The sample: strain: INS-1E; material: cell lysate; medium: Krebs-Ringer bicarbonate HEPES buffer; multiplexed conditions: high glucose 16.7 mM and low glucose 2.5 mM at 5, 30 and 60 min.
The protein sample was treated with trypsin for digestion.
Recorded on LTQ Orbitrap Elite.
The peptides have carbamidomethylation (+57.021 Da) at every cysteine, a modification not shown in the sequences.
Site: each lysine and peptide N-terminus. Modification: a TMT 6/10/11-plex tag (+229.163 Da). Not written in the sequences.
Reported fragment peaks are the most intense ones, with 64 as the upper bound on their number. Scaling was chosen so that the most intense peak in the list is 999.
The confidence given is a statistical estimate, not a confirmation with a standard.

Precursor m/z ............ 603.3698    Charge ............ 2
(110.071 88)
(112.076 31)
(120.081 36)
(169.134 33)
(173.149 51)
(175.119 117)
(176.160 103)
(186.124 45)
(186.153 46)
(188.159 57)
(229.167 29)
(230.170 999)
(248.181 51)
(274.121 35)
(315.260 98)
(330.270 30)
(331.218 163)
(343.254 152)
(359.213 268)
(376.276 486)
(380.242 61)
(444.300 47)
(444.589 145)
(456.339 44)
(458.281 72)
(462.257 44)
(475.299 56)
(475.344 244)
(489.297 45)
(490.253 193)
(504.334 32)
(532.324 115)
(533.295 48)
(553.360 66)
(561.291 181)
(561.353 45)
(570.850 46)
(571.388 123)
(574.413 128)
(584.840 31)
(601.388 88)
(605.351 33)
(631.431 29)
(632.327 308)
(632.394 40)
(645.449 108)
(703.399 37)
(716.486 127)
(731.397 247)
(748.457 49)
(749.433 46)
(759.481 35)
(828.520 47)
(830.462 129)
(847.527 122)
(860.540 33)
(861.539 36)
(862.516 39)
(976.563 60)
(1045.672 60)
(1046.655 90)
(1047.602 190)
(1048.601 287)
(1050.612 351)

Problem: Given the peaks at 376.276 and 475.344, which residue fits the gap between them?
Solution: The peaks are 99.068 apart, matching valine (V) with residue mass 99.068.

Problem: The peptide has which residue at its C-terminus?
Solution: K, lysine.

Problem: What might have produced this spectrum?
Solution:
1) EMAAVVK | 99%

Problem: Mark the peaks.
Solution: 230.170 (whole tag), 274.121 (MAA internal), 331.218 (a1+), 359.213 (b1+), 376.276 (y1+), 462.257 (a2+), 475.344 (y2+), 490.253 (b2+), 533.295 (a3+), 561.291 (b3+), 574.413 (y3+), 632.327 (b4+), 645.449 (y4+), 703.399 (a5+), 716.486 (y5+), 731.397 (b5+), 830.462 (b6+), 847.527 (y6+)

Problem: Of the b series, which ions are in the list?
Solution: b1, b2, b3, b4, b5 and b6.

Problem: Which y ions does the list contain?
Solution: y1, y2, y3, y4, y5 and y6.

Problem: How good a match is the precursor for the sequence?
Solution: The calculated m/z is 603.3700, so the error is -0.4 ppm.

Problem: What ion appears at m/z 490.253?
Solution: The peak at m/z 490.253 is assigned to b2+, which represents the first 2 residues (EM), charge 1+.